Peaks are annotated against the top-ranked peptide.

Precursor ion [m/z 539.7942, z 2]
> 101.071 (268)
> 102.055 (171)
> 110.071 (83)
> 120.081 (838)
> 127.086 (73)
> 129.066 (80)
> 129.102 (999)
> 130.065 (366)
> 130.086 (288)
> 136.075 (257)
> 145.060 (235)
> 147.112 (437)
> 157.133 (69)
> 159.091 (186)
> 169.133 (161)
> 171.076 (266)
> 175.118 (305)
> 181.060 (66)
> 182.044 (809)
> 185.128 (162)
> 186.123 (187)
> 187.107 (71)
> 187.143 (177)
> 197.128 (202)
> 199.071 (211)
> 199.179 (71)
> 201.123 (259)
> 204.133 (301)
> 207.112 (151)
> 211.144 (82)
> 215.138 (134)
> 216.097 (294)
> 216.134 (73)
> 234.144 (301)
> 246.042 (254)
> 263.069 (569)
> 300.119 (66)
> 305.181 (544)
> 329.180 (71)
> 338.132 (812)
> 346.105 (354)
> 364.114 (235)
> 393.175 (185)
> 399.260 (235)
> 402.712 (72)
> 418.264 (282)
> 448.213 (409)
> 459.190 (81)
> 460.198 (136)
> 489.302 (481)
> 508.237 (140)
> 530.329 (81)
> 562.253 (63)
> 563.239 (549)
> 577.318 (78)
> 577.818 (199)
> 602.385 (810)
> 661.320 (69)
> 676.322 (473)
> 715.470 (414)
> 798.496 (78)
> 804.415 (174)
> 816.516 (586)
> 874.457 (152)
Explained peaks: y_1+ at 147.112 | y_2+ at 204.133 | y_3+ at 305.181 | y_4+ at 418.264 | y_5+ at 489.302 | y_6+ at 602.385 | y_7+ at 715.470 | y_8+ at 816.516 | b_2+ at 263.069 | b_3+ at 364.114 | b_6+ at 661.320 | y_1-H2O+ at 129.102 | y_1-NH3+ at 130.086 | y_2-H2O+ at 186.123 | y_2-NH3+ at 187.107 | b_2-CH4SO+ at 199.071 | b_3-CH4SO+ at 300.119 | b_3-H2O+ at 346.105 | b_4-H2O+ at 459.190 | int(TIIA) at 399.260
What it could be:
1) DM(ox)TIIALTGK (very high)
Formula: C46H83N11O16S; Calculated mass: 1077.5740 Da; Mass error: -0.1 ppm; Backbone bonds with an ion: 8 of 9; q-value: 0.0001; Neutral mass: 1077.574 Da; Order not fixed by the main ion series: D1-M2

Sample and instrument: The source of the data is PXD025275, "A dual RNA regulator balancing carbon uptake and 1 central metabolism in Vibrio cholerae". The sample was prepared from Vibrio cholerae O1 biovar El Tor str. N16961. Sample conditions: material: cell lysate immunoprecipitate; genotype: wild type with SPA-tagged vcdP over-expression plasmid; treatment: anti-FLAG pull-down; medium: LB; time: mid-log phase. Digested with trypsin. Recorded with HCD fragmentation (instrument: Q Exactive Plus).